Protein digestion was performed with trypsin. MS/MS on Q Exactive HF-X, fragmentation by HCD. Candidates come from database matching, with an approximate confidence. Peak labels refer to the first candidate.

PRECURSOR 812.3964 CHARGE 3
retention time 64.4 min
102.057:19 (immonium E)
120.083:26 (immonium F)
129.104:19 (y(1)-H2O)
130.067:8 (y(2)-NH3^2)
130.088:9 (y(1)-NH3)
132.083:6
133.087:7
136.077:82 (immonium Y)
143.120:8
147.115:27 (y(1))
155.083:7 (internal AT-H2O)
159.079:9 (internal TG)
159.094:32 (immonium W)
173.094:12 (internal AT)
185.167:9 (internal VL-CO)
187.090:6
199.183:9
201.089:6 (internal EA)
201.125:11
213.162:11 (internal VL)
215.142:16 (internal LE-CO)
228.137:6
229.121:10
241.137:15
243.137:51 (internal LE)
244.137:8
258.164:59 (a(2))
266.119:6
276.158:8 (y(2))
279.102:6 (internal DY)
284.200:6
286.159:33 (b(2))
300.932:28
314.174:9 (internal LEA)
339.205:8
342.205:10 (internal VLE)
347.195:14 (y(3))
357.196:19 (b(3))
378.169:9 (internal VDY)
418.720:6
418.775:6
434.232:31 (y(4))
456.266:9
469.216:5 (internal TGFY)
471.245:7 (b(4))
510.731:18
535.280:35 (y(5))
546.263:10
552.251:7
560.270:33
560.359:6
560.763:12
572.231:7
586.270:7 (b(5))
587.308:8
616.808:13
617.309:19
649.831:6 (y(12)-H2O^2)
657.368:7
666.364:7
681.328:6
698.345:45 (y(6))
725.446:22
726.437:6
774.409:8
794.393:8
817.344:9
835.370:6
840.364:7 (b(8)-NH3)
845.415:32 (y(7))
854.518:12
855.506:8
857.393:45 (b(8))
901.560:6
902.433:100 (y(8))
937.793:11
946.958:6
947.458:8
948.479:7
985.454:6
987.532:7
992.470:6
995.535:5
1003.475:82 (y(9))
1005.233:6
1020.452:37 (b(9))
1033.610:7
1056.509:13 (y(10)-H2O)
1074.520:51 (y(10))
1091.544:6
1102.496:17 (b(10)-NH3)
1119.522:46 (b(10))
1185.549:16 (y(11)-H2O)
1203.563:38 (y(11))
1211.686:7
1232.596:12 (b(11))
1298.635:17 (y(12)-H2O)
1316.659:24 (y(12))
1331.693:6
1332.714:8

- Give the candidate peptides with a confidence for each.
  1. WVANDGVDYVLEATGFYTSAEK, probability 99%

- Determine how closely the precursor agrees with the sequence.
  The computed m/z is 812.3849; the error is therefore +14.2 ppm.